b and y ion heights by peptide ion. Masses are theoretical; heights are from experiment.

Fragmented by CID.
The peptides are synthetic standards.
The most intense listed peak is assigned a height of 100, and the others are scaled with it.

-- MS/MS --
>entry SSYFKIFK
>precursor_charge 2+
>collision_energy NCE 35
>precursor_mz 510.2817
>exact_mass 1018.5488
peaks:
147.113 (5) (y1+)
175.071 (6) (b2+)
294.181 (13) (y2+)
338.135 (5) (b3+)
341.718 (1) (y5++)
407.265 (14) (y3+)
423.250 (100) (y6++)
437.229 (1) (b7++)
466.766 (36) (y7++)
485.203 (6) (b4+)
535.360 (15) (y4+)
613.298 (3) (b5+)
682.429 (42) (y5+)
726.382 (11) (b6+)
845.492 (36) (y6+)
873.451 (18) (b7+)
932.524 (2) (y7+)

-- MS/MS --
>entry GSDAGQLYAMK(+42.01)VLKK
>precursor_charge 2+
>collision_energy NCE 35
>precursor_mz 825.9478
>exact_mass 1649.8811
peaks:
260.088 (1) (b3+)
275.208 (4) (y2+)
331.125 (4) (b4+)
388.146 (11) (b5+)
487.360 (8) (y4+)
511.807 (2) (y8++)
516.205 (5) (b6+)
568.349 (2) (y9++)
582.771 (1) (b11++)
629.289 (9) (b7+)
632.378 (7) (y10++)
657.466 (19) (y5+)
660.889 (25) (y11++)
688.848 (2) (b13++)
696.408 (45) (y12++)
752.895 (2) (b14++)
753.921 (16) (y13++)
788.506 (26) (y6+)
792.352 (8) (b8+)
797.437 (7) (y14++)
859.543 (52) (y7+)
863.389 (5) (b9+)
994.430 (5) (b10+)
1022.607 (100) (y8+)
1135.691 (57) (y9+)
1164.535 (6) (b11+)
1263.749 (21) (y10+)
1320.771 (16) (y11+)
1376.688 (13) (b13+)
1391.808 (2) (y12+)
1504.783 (6) (b14+)

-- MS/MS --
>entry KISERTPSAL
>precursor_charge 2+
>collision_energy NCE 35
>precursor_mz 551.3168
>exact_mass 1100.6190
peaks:
203.139 (1) (y2+)
242.186 (5) (b2+)
387.224 (8) (y4+)
406.735 (1) (b7++)
430.727 (1) (y8++)
450.251 (9) (b8++)
458.261 (2) (b4+)
485.769 (38) (b9++)
487.269 (2) (y9++)
488.271 (4) (y5+)
614.362 (4) (b5+)
644.373 (10) (y6+)
715.410 (8) (b6+)
773.415 (7) (y7+)
860.447 (100) (y8+)
970.532 (3) (b9+)
973.531 (43) (y9+)

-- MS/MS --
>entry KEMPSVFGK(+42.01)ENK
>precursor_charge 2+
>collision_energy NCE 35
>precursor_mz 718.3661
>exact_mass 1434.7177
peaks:
258.145 (5) (b2+)
261.156 (4) (y2+)
389.185 (17) (b3+)
390.198 (4) (y3+)
486.238 (1) (b4+)
524.277 (10) (y9++)
560.304 (2) (y4+)
573.270 (2) (b5+)
589.797 (14) (y10++)
617.325 (20) (y5+)
645.313 (2) (b11++)
654.319 (7) (y11++)
672.339 (17) (b6+)
764.394 (28) (y6+)
819.407 (13) (b7+)
863.462 (7) (y7+)
950.494 (9) (y8+)
1046.534 (6) (b9+)
1047.547 (100) (y9+)
1175.577 (13) (b10+)
1178.587 (33) (y10+)
1289.620 (8) (b11+)
1307.630 (29) (y11+)

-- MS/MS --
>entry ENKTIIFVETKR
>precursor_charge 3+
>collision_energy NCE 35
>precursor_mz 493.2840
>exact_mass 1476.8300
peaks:
175.119 (9) (y1+)
186.598 (1) (b3++)
202.634 (7) (y3++)
244.093 (3) (b2+)
267.156 (6) (y4++)
293.663 (1) (b5++)
303.214 (9) (y2+)
316.690 (36) (y5++)
350.205 (2) (b6++)
372.188 (11) (b3+)
390.224 (100) (y6++)
404.262 (40) (y3+)
423.740 (4) (b7++)
446.766 (41) (y7++)
473.235 (22) (b4+)
503.308 (13) (y8++)
533.304 (95) (y4+)
537.795 (3) (b9++)
553.832 (54) (y9++)
586.320 (5) (b5+)
588.319 (27) (b10++)
617.880 (7) (y10++)
632.373 (68) (y5+)
652.366 (6) (b11++)
674.901 (28) (y11++)
699.404 (4) (b6+)
779.441 (44) (y6+)
846.472 (3) (b7+)
892.525 (3) (y7+)

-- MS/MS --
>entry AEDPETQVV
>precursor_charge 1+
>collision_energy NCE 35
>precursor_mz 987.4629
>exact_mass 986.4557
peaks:
446.261 (1) (y4+)
542.209 (2) (b5+)
643.257 (6) (b6+)
672.356 (14) (y6+)
771.316 (36) (b7+)
787.383 (6) (y7+)
870.384 (100) (b8+)

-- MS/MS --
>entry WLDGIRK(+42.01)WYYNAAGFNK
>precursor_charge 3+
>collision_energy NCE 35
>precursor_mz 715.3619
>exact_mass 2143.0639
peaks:
261.156 (3) (y2+)
300.171 (6) (b2+)
408.224 (2) (y3+)
415.198 (4) (b3+)
442.717 (3) (y8++)
456.259 (4) (b7++)
465.246 (8) (y4+)
472.219 (3) (b4+)
524.248 (2) (y9++)
536.283 (12) (y5+)
549.298 (10) (b8++)
585.303 (5) (b5+)
607.320 (9) (y6+)
617.288 (13) (y10++)
630.830 (22) (b9++)
702.341 (3) (y11++)
721.363 (6) (y7+)
741.404 (2) (b6+)
769.383 (6) (b11++)
780.391 (11) (y12++)
804.902 (13) (b12++)
836.933 (5) (y13++)
840.420 (7) (b13++)
865.444 (17) (y14++)
884.426 (24) (y8+)
911.510 (1) (b7+)
922.958 (100) (y15++)
942.465 (4) (b15++)
979.500 (12) (y16++)
999.487 (10) (b16++)
1047.489 (11) (y9+)
1097.589 (2) (b8+)
1260.652 (2) (b9+)

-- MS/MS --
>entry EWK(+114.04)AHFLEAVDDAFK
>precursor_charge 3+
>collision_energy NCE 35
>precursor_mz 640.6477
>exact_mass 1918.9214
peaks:
279.637 (3) (b3++)
294.181 (4) (y2+)
298.140 (8) (y5++)
315.156 (2) (b4++)
316.129 (2) (b2+)
347.674 (3) (y6++)
365.218 (10) (y3+)
383.685 (3) (b5++)
447.714 (4) (y8++)
457.219 (2) (b6++)
480.245 (12) (y4+)
504.256 (47) (y9++)
513.761 (4) (b7++)
558.267 (8) (b3+)
577.790 (12) (y10++)
578.283 (10) (b8++)
595.272 (46) (y5+)
613.801 (14) (b9++)
629.304 (57) (b4+)
646.320 (13) (y11++)
663.336 (4) (b10++)
681.838 (45) (y12++)
694.341 (45) (y6+)
720.849 (8) (b11++)
765.378 (61) (y7+)
766.363 (22) (b5+)
778.362 (14) (b12++)
802.907 (28) (y13++)
813.881 (2) (b13++)
887.415 (3) (b14++)
894.420 (100) (y8+)
895.947 (7) (y14++)
1007.504 (18) (y9+)
1154.573 (6) (y10+)
1155.558 (3) (b8+)

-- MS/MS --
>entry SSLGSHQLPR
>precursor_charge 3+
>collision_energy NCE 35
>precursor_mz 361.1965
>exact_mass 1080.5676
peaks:
175.071 (11) (b2+)
272.172 (2) (y2+)
288.155 (1) (b3+)
325.690 (1) (y5++)
345.177 (5) (b4+)
349.167 (9) (b7++)
369.206 (2) (y6++)
385.256 (1) (y3+)
397.717 (48) (y7++)
454.235 (2) (b9++)
454.259 (100) (y8++)
497.775 (6) (y9++)
513.314 (1) (y4+)